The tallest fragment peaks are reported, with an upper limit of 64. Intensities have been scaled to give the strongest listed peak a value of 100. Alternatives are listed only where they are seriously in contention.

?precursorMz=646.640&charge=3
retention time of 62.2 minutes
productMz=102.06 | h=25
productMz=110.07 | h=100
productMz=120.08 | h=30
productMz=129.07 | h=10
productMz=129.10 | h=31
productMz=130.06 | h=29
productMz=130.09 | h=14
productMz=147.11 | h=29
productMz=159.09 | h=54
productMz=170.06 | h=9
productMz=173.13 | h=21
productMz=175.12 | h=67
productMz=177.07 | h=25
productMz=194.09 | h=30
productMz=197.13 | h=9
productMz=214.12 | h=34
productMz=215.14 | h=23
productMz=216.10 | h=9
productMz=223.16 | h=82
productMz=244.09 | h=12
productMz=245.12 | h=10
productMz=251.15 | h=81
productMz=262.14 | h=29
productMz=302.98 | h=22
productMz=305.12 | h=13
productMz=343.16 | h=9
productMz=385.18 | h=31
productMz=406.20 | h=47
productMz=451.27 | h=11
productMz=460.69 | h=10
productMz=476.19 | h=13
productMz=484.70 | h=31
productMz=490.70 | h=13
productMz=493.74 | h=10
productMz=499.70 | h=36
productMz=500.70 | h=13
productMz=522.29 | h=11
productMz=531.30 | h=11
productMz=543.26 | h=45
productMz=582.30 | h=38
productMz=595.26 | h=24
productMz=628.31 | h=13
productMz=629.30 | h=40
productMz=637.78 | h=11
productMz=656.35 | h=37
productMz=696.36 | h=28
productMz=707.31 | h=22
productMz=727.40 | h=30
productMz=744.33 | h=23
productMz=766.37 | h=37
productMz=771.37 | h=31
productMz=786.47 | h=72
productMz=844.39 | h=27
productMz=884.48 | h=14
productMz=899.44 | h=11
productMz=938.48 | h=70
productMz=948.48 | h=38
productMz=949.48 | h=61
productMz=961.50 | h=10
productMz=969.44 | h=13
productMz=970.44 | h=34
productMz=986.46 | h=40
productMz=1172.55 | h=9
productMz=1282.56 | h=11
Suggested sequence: HLTVGEEWSQDLHSSGR
Chance of being right: 99%
Other candidates: none
Chemical formula: C82H124N26O29; Theoretical neutral mass: 1936.9028 Da; Order not shown by the fragments: H1-L2, T3-V4, G5-E7, S14-G16
Peak identities: y1 (175.12) | y4 (406.20) | y5 (543.26) | y6 (656.35) | y7 (771.37) | y8 (899.44) | y9 (986.46) | y9^2 (493.74) | y10 (1172.55) | y13^2 (744.33) | y15^2 (844.39) | b2 (251.15) | b4 (451.27) | b7 (766.37) | b11 (1282.56) | y9-NH3 (969.44) | a2 (223.16) | int(LT-H2O) (197.13) | int(LT) (215.14) | int(SQ) (216.10) | int(QD) (244.09) | Imm-E (102.06) | Imm-H (110.07) | Imm-W (159.09)

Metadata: Origin (species): Homo sapiens. The peptides come from proteins digested with trypsin. Fragmentation method: HCD.